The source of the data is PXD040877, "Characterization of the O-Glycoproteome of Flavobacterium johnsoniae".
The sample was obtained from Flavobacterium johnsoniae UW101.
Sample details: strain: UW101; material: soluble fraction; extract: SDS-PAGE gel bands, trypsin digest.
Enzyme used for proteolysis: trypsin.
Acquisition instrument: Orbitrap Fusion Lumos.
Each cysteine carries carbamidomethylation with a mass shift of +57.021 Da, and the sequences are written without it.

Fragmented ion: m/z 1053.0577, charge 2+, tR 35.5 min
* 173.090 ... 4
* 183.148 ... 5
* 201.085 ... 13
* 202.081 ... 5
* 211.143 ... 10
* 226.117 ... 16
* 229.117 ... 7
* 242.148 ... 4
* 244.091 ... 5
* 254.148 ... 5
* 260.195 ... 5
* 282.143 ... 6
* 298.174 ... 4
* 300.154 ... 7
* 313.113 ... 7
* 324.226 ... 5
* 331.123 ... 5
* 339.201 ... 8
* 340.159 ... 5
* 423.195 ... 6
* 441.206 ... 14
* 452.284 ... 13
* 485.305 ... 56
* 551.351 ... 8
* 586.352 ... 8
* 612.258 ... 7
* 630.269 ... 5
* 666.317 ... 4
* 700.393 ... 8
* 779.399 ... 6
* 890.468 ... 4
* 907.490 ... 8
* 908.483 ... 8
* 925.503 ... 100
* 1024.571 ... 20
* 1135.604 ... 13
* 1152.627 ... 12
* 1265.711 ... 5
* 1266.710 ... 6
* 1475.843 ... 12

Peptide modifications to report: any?
Modifications to report: none.

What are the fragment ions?
y2 = 260.195, y4 = 485.305, y5 = 586.352, y6 = 700.393, y8 = 925.503, y9 = 1024.571, y10 = 1152.627, y11 = 1265.711, y13 = 1475.843, b2 = 201.085, b3 = 300.154, b6 = 630.269, y8-18 = 907.490, y8-17 = 908.483, y10-17 = 1135.604, b3-18 = 282.143, b6-18 = 612.258, a2 = 173.090, internal-PL-28 = 183.148, internal-NS = 202.081, internal-PL = 211.143, internal-PQ = 226.117, internal-VE = 229.117, internal-IQ = 242.148, internal-EN = 244.091, internal-SPL = 298.174, internal-ENS-18 = 313.113, internal-PLI = 324.226, internal-ENS = 331.123, internal-PQI = 339.201, internal-PQN = 340.159, internal-PQNT = 441.206, internal-PLIQ = 452.284, internal-PLIQV = 551.351, internal-PQNTPQ = 666.317, y11 13C = 1266.710

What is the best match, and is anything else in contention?
EAVENSPLIQVPQNTPQIK, almost certain

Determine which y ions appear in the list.
y2, y4, y5, y6, y8, y9, y10, y11 and y13.